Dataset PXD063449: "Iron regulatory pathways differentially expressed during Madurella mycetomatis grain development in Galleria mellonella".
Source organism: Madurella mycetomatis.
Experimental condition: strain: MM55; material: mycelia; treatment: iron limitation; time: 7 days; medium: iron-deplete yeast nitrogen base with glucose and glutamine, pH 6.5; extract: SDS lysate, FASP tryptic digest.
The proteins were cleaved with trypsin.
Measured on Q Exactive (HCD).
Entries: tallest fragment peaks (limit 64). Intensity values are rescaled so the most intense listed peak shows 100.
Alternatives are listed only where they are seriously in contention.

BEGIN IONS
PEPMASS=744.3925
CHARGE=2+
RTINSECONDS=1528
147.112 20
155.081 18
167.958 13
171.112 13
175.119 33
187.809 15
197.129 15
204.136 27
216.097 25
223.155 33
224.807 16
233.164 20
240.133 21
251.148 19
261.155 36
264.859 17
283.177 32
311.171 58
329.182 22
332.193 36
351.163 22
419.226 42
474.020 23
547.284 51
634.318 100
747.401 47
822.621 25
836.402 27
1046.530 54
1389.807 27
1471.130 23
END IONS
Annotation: 147.112 [y1], 204.136 [y2], 261.155 [y3], 332.193 [y4], 419.226 [y5], 547.284 [y7], 634.318 [y8], 747.401 [y9], 1046.530 [y12], 329.182 [b3], 311.171 [b3-18], 171.112 [int. LG], 216.097 [int. SQ]
Rank 1: LSQLGNQISGASAGGK, probability 99%
Formula: C61H106N20O23 | Intensity explained: 57% | Backbone bonds with an ion: 10 of 15 | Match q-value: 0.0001 | Organism: Madurella mycetomatis | Neutral mass: 1486.770 Da | Residues whose order the peaks leave open: L1-Q3, G5-Q7, G10-A11